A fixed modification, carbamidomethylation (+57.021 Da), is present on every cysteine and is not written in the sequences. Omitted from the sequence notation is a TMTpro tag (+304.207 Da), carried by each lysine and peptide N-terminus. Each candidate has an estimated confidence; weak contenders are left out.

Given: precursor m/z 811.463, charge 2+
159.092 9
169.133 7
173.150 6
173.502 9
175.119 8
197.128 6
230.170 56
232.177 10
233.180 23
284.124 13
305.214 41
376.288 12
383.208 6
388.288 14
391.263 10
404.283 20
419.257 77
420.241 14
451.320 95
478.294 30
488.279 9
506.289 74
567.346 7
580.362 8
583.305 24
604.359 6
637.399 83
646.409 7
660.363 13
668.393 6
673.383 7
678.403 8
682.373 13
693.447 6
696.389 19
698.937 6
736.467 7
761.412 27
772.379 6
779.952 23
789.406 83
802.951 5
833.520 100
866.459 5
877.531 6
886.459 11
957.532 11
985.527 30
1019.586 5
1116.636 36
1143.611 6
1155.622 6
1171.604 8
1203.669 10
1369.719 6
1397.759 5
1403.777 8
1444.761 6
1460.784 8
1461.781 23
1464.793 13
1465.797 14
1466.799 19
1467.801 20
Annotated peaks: y1 451.32, y2 637.40, y3 736.47, y4 833.52, y6 1019.59, y7 1116.64, y8 1203.67, b1 419.26, b2 506.29, b4 660.36, b5 789.41, b6 886.46, b7 985.53, b8 1171.60, b2-H2O 488.28, b5-NH3 772.38, a1 391.26, a2 478.29, a5 761.41, a7 957.53, a8 1143.61, p-NH3++ 802.95, internal PV-CO 169.13, internal PV 197.13, internal PGE 284.12, internal PVW 383.21, immonium W 159.09, intact tag 305.21
Possible identities:
* NSPGEPVWK 99%
Chemical formula: C62[13C]14H118N14[15N]4O20
Theoretical neutral mass: 1620.9121 Da
Bonds covered: 8 of 8
From protein: Sec1 family domain-containing protein 1 (Scfd1, Q62991)
Residues: 31-39
Taxon: Rattus norvegicus
Precursor neutral mass: 1620.911 Da

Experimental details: Material from Rattus norvegicus was analysed. Conditions of this sample: material: whole brain. The sample was digested using trypsin. Measured on Orbitrap Fusion (HCD).